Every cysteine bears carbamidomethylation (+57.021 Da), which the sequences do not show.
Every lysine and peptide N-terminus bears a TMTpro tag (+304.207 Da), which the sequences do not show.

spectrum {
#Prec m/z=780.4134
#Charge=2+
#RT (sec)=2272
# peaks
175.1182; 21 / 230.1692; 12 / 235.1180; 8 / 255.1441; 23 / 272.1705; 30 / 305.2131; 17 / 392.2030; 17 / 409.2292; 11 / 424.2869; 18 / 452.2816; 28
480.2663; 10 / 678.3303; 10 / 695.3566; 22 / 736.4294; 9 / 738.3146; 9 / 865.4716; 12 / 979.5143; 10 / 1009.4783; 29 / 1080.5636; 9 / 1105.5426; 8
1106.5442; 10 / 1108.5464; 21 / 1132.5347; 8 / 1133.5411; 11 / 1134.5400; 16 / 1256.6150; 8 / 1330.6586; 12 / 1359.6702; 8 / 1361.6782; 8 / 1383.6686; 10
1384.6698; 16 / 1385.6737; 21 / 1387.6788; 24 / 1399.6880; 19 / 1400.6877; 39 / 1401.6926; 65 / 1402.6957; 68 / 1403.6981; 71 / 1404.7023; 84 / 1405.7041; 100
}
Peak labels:
175.1182 → y1 +R
272.1705 → y2 +P
409.2292 → y3 +H
480.2663 → y4 +A
695.3566 → y6 +NT
1009.4783 → y10
1108.5464 → y11 +V
452.2816 → b1 +F
736.4294 → b5
865.4716 → b6 +E
979.5143 → b7 +N
1080.5636 → b8 +T
255.1441 → y2-NH3
392.2030 → y3-NH3
678.3303 → y6-NH3
424.2869 → a1
305.2131 → whole tag
What it could be:
1. FVGGAENTAHPR, 99%
Modified residues: only the fixed ones; Monoisotopic mass: 1558.8177 Da; Share of listed intensity explained: 32%; Protein match: Insulin-like growth factor-binding protein 5 (IGFBP5, P24593); Position in protein: 165-176; Protein's organism: Homo sapiens; Measured neutral mass: 1558.812 Da

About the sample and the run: The origin of the sample is Homo sapiens. Conditioned medium (secretome) of IMR-90 fibroblasts; trypsin digestion, TMT labelling, pooling and fractionation; LC-MS/MS on an Orbitrap Fusion Lumos. The sample: strain: IMR-90; material: lung fibroblast culture supernatant (secretome); method: TMT multiplexed, Orbitrap Fusion Lumos; extract: tryptic peptides. The protease used was trypsin.